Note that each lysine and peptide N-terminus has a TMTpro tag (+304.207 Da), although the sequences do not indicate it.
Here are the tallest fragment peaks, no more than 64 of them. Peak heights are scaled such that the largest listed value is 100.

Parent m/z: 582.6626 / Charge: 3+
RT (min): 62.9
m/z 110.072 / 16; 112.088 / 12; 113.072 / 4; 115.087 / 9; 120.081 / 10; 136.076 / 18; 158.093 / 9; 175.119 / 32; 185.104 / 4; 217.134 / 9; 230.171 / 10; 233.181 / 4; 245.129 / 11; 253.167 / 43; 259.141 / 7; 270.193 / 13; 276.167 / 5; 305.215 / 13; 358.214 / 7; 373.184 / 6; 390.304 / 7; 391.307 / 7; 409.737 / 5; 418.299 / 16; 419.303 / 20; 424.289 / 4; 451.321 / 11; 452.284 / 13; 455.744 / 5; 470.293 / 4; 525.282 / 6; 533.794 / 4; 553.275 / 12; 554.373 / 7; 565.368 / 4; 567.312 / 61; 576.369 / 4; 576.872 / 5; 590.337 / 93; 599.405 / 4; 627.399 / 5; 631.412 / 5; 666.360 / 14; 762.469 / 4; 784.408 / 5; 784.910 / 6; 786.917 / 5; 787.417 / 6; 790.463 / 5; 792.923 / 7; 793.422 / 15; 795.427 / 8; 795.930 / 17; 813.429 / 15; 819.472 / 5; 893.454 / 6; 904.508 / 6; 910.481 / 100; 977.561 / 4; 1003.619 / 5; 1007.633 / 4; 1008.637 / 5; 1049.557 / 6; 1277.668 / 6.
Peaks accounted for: 112.088: R-NH3 immonium | 120.081: F immonium | 136.076: Y immonium | 158.093: y1-NH3 | 175.119: y1 | 217.134: int. PF-CO | 245.129: int. PF | 259.141: y2-NH3 | 270.193: int. LR | 276.167: y2 | 305.215: cleaved tag | 358.214: int. PFL | 373.184: y3-NH3 | 424.289: a1 | 452.284: b1 | 455.744: y7^2 | 525.282: y8-NH3^2 | 533.794: y8^2 | 553.275: y4 | 567.312: b2 | 590.337: y9^2 | 666.360: y5 | 813.429: y6 | 819.472: b4-NH3 | 893.454: y7-NH3 | 910.481: y7 | 1049.557: y8-NH3 | 1277.668: y10-NH3
Best candidate: FDLRPFLYNTR - secure
Modifications: only the fixed ones | Chemical formula: C76[13C]7H125N19[15N]2O20 | Calculated monoisotopic mass: 1744.9585 Da | Mass error: +4.3 ppm | Backbone bonds with an ion: 9 of 10 | Source protein: Glutamine-dependent NAD(+) synthetase (Nadsyn1, Q711T7) | Residues: 669-679 | Species: Mus musculus | Precursor neutral mass: 1744.966 Da | Residues whose order the peaks leave open: Y8-N9

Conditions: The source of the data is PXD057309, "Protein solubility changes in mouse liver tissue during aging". This one is from Mus musculus. Recorded for this sample: run type: fraction series; material: liver; fraction: 22. Peptides were produced with trypsin as the protease. Spectra from Orbitrap Exploris 480, fragmentation method HCD.